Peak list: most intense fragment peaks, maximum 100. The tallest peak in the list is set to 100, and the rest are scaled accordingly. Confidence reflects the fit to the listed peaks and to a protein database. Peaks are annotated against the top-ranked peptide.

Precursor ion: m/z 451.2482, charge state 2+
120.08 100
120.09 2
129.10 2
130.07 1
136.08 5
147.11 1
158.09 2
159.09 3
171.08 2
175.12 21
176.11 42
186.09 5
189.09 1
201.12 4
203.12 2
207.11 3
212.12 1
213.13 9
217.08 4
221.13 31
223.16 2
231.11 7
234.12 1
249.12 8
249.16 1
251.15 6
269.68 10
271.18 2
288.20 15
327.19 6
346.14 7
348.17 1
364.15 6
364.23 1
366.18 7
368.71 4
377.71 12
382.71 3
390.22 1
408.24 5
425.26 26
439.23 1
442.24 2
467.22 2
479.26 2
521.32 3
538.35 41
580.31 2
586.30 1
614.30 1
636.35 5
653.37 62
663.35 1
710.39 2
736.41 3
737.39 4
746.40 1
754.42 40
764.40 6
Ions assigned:
175.12: y_1
288.20: y_2
425.26: y_3
538.35: y_4
269.68: y_4 2+
653.37: y_5
327.19: y_5 2+
754.42: y_6
377.71: y_6 2+
249.12: b_2
364.15: b_3
158.09: y_1-NH3
271.18: y_2-NH3
408.24: y_3-NH3
521.32: y_4-NH3
636.35: y_5-NH3
736.41: y_6-H2O
737.39: y_6-NH3
368.71: y_6-H2O 2+
231.11: b_2-H2O
346.14: b_3-H2O
221.13: a_2
442.24: p-H2O 2+
189.09: int(TD-CO)
217.08: int(TD)
223.16: int(LH-CO)
251.15: int(LH)
364.23: int(LHL)
366.18: int(DLH)
467.22: int(TDLH)
479.26: int(DLHL)
120.08: Imm-F
Candidate: FTDLHLR 99%
Modified residues: none; Molecular formula: C41H64N12O11; Theoretical neutral mass: 900.4818 Da; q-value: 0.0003; Source protein: Apolipoprotein B-100 (APOB, P04114); Residues: 3983-3989; Organism: Homo sapiens; Precursor neutral mass: 900.482 Da; Specificity: one end was not made by the enzyme; Order not shown by the fragments: none

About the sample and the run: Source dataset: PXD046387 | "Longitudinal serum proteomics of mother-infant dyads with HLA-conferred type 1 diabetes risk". Derived from Homo sapiens. The sample: material: serum; clinical group: HLA-conferred type 1 diabetes risk; time: time of delivery. The digest was prepared with trypsin. Mass spectrometer: Q Exactive HF. Fragmentation method: HCD.